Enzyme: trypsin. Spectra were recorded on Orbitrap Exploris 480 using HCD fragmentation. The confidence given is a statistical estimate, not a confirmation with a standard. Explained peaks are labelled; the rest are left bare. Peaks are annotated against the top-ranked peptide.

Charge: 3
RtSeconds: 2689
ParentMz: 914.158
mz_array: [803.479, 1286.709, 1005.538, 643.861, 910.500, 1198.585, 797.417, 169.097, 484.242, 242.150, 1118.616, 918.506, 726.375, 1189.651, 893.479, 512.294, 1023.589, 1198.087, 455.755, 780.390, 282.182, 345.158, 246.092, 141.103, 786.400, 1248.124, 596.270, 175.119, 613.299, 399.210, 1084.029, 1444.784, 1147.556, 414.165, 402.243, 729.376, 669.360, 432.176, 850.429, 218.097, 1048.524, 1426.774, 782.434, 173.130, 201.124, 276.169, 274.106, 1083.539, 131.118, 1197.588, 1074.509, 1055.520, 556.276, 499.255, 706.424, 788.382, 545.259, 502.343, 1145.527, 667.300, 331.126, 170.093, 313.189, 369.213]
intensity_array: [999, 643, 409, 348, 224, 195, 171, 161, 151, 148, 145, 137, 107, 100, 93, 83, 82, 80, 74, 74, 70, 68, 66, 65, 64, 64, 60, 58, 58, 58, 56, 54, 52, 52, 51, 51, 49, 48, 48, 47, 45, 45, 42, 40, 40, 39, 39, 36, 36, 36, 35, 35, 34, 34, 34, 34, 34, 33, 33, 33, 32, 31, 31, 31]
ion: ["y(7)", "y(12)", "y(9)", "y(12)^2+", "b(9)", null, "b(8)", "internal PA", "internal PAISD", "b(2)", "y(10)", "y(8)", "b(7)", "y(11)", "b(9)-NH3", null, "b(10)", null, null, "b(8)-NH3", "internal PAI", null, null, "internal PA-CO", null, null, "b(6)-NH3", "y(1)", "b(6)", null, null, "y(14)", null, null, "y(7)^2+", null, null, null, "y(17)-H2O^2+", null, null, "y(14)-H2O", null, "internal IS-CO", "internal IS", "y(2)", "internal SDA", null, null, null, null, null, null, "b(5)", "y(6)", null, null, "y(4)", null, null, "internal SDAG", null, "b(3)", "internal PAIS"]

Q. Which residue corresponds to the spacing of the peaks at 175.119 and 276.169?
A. Peak-to-peak difference 101.050; matches threonine (T), residue mass 101.048.

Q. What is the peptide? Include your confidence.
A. IQAGENIALISDAGTPAISDPGFLLTR
Reliability: 0.99
Could also be: -

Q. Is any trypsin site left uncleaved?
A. None present.

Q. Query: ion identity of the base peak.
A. m/z 803.479 is labelled y(7), which refers to the last 7 residues (PGFLLTR), charge 1+.

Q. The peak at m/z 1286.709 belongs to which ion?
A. The peak at m/z 1286.709 is assigned to y(12), which represents the last 12 residues (PAISDPGFLLTR), charge 1+.

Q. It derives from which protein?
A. Ribosomal RNA small subunit methyltransferase I (rsmI, F0RG49, Cellulophaga lytica), residues 71 to 97.